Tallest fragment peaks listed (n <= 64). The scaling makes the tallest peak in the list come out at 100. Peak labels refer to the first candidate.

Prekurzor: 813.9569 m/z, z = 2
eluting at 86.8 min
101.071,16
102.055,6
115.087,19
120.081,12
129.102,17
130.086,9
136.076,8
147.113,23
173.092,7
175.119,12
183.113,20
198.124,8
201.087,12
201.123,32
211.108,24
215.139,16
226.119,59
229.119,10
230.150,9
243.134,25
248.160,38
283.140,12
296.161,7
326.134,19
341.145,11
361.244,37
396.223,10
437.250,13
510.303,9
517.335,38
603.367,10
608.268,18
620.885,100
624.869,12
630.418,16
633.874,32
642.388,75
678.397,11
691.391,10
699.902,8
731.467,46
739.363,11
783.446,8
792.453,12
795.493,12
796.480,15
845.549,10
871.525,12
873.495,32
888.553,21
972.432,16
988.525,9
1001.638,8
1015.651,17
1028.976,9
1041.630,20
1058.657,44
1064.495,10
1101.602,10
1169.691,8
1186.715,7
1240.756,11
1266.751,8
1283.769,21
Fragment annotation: y1 +K 147.113 | y2 +T 248.160 | y3 +I 361.244 | y5 +GV 517.335 | y6 +I 630.418 | y7 +T 731.467 | y8 +R(cit) 888.553 | y9 +L 1001.638 | y10 +G 1058.657 | y11 +Q 1186.715 | y12 +P 1283.769 | y12 2+ 642.388 | y13 2+ +D 699.902 | b2 +EV 229.119 | b7 739.363 | y1-H2O 129.102 | y1-NH3 130.086 | y2-H2O 230.150 | y8-NH3 871.525 | y10-NH3 1041.630 | y11-NH3 1169.691 | y12-NH3 1266.751 | y12-NH3 2+ 633.874 | y13-NH3 2+ 691.391 | b2-H2O 211.108 | b3-H2O 326.134 | b6-H2O 608.268 | a1 102.055 | a2 201.123 | int PQ-CO 198.124 | int TI 215.139 | int PQ 226.119 | int PQG 283.140 | int DPQ 341.145 | int PQGL 396.223 | Q immonium 101.071
Peptide call: EVDPQGLR(cit)TIGVITK [high, 99%]
Modifications: citrullination on R8 | Elemental formula: C71H123N19O24 | Precursor mass error: +0.3 ppm | Measured neutral mass: 1625.899 Da

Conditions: Taxon: Homo sapiens. Sample details: material: saliva; clinical group: healthy; fraction: 6. Proteins were cut into peptides with trypsin. Fragmentation = HCD.